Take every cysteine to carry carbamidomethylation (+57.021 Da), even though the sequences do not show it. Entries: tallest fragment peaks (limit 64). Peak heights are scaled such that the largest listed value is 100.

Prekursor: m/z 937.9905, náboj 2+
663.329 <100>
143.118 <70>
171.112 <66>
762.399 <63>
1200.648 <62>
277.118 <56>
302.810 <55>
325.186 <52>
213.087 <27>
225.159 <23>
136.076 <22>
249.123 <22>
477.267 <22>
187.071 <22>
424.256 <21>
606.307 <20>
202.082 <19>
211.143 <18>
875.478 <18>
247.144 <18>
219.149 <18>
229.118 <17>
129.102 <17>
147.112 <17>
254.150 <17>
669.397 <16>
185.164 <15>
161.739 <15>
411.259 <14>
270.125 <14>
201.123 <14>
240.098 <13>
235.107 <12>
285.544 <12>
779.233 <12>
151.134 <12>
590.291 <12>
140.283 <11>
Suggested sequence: GIVFEEPDIIVGEGVSSK
Confidence in the match: probable
Chemical formula: C84H135N19O29; Calculated monoisotopic mass: 1873.9673 Da; Bond coverage: 8 of 17; From protein: Protein NRD1 (NRD1, P53617); Residues: 454-471; Termini: one end was not made by the enzyme; Stretches of unproven order: G1-I2, V3-E6, P7-I9, G14-S17
Peak assignments:
147.11	y1 +K
477.27	y5
606.31	y6 +E
663.33	y7 +G
762.40	y8 +V
875.48	y9 +I
1200.65	y12 +PDI
171.11	b2 +GI
129.10	y1-H2O
143.12	a2
187.07	int(GE)
201.12	int(DI-CO)
213.09	int(PD)
219.15	int(VF-CO)
229.12	int(DI)
247.14	int(VF)
249.12	int(FE-CO)
277.12	int(FE)

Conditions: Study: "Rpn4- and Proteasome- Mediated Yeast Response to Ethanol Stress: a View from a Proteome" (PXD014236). The sample was prepared from Saccharomyces cerevisiae. Protein digestion was performed with trypsin. Tandem mass spectra were obtained on Q Exactive HF.